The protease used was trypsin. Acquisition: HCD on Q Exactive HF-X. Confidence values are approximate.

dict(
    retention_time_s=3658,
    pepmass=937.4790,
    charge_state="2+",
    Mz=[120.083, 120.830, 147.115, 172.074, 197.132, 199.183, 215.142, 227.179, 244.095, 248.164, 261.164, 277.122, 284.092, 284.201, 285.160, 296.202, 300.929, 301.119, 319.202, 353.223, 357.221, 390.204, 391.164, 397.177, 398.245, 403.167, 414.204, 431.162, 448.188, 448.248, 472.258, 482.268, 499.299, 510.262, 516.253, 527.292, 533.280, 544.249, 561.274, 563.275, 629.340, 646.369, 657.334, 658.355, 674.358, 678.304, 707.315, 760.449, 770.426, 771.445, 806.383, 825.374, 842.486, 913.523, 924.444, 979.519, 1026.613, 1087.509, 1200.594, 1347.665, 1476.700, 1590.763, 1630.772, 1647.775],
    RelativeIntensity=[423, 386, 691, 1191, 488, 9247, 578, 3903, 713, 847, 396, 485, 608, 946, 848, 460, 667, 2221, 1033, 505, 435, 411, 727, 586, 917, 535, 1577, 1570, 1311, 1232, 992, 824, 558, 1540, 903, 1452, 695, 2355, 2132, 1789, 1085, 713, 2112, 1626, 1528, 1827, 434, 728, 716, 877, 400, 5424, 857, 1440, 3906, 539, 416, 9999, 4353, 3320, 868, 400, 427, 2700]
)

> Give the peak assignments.
y1+ (147.115); y2+ (248.164); y3+ (319.202); y4+ (448.248); y5+ (563.275); y6+ (678.304); y7+ (825.374); y8+ (924.444); y9+ (1087.509); y10+ (1200.594); y11+ (1347.665); y12+ (1476.700); y13+ (1590.763); y14+ (1647.775); b2+ (227.179); b3+ (284.201); b4+ (398.245); b5+ (527.292); b6+ (674.358); b5-NH3+ (510.262); b6-NH3+ (657.334); b7-NH3+ (770.426); a2+ (199.183); a6+ (646.369); GN internal (172.074); NE internal (244.095); FI internal (261.164); EF internal (277.122); IGN internal (285.160); GNE internal (301.119); NEF internal (391.164); IGNE internal (414.204); GNEF internal (448.188); imm. F (120.083)

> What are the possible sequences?
IIGNEFIYVFDDEATK
Match probability: 99%